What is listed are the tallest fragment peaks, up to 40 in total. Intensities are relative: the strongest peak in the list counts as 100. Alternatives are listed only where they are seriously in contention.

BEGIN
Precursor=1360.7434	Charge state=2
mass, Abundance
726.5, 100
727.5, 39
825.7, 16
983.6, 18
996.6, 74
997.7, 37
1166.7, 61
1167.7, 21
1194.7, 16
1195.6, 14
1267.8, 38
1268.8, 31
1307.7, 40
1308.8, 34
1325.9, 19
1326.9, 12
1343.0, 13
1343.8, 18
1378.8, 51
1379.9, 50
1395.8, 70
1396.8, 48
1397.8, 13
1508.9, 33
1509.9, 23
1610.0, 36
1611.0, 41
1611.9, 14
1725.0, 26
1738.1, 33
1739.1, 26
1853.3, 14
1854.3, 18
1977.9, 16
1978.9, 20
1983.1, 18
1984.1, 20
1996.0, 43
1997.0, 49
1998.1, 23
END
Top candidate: LIADNLVEDGATIQTGIGNVPAAVLQK - 0.90
Molecular formula: C119H202N32O40
Theoretical neutral mass: 2719.4756 Da
Error: -1.2 ppm
Matched intensity: 77%
Bonds covered: 9 of 26
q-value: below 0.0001
Precursor neutral mass: 2719.472 Da
Stretches of unproven order: L1-D9, G10-A11, G16-I17, G18-N19, P21-K27
Peak identities:
726.5,y7
825.7,y8
996.6,y10
1166.7,y12
1267.8,y13
1395.8,y14
1508.9,y15
1610.0,y16
1738.1,y18
983.6,b9
1325.9,b13
1725.0,b17
1378.8,y14-NH3
1194.7,b12-H2O
1307.7,b13-H2O
727.5,y7 isotope
997.7,y10 isotope
1167.7,y12 isotope
1268.8,y13 isotope
1308.8,b13-H2O isotope
1326.9,b13 isotope
1379.9,y14-NH3 isotope
1396.8,y14 isotope
1509.9,y15 isotope
1611.0,y16 isotope
1739.1,y18 isotope

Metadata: The specimen is from Magallana gigas. Experimental condition: material: gill mitochondria; extract: phosphoprotein-enriched mitochondrial proteins. Protease used: trypsin. MS2 resolution: low (0.5 m/z tolerance).